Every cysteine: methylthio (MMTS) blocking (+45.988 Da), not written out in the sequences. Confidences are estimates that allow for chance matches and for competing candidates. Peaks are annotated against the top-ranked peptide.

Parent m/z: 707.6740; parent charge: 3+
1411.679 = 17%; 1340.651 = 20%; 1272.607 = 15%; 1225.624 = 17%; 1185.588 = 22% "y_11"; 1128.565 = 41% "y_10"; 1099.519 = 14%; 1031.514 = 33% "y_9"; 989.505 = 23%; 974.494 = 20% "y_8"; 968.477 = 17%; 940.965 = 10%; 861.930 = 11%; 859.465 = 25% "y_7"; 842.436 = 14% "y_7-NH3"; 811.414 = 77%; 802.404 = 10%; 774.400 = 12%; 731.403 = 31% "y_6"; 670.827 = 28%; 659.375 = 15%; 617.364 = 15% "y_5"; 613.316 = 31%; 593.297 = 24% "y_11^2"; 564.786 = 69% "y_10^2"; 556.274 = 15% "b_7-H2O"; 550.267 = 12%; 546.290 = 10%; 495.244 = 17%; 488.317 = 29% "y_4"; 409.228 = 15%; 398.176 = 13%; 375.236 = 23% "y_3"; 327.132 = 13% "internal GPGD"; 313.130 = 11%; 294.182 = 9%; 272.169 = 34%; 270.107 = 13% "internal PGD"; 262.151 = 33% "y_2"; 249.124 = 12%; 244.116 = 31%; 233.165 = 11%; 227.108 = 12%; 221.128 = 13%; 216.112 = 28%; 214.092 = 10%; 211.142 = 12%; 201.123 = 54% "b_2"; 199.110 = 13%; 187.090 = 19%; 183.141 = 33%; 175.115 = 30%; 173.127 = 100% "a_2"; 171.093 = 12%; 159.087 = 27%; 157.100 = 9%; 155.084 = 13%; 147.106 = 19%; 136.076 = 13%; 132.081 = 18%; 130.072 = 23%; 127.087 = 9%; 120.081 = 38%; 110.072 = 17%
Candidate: SLAGSASTSSSGPGDQNELLSR, very strong, 99%
Modifications: none
Molecular formula: C84H141N27O37
Theoretical neutral mass: 2119.9982 Da
Error: +0.9 ppm
Intensity explained: 40%
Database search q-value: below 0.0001
Organism: Gallus gallus
Measured neutral mass: 2120.000 Da
Order taken from the database: S1-L2, A3-S11, S21-R22

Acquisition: The sample was sourced from Gallus gallus. Recorded for this sample: strain: specific-pathogen-free White Leghorn; material: spleen; time: 4 days post-infection. The proteins were cleaved with trypsin. Which instrument? Q Exactive.